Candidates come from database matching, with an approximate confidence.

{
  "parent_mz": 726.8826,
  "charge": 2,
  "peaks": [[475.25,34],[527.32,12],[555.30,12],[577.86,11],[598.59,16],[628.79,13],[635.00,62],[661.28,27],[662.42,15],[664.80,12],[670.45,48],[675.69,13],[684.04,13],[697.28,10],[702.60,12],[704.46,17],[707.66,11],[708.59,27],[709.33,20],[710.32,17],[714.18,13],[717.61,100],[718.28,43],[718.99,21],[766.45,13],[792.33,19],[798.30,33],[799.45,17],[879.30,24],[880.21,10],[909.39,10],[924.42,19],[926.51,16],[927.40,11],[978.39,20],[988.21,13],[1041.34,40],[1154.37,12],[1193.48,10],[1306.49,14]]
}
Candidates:
#1 IANLDQHWSQLK (almost certain)
Modified residues: none
Theoretical neutral mass: 1451.7521 Da
Explained intensity: 59%
Bonds covered: 10 of 11
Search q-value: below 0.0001
Source protein: SH3 domain-containing protein (BEMITA_LOCUS3371, A0A9P0CBB6)
Location: 948-959
Observed mass: 1451.751 Da
Order not fixed by the main ion series: S9-Q10
Peak assignments:
  475.25 y4
  661.28 y5
  798.30 y6
  926.51 y7
  1041.34 y8
  1154.37 y9
  577.86 y9 2+
  635.00 y10 2+
  670.45 y11 2+
  527.32 b5
  792.33 b7
  978.39 b8
  1193.48 b10
  1306.49 b11
  909.39 y7-NH3
  717.61 prec-H2O 2+
  662.42 y5 isotope
  799.45 y6 isotope
  927.40 y7 isotope

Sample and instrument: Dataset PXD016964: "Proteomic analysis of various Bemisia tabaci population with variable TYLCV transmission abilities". The specimen is from Bemisia tabaci. Enzymatic digestion was performed using trypsin. Instrument = LTQ Orbitrap Velos. Fragment masses are of low resolution, good to about 0.5 m/z.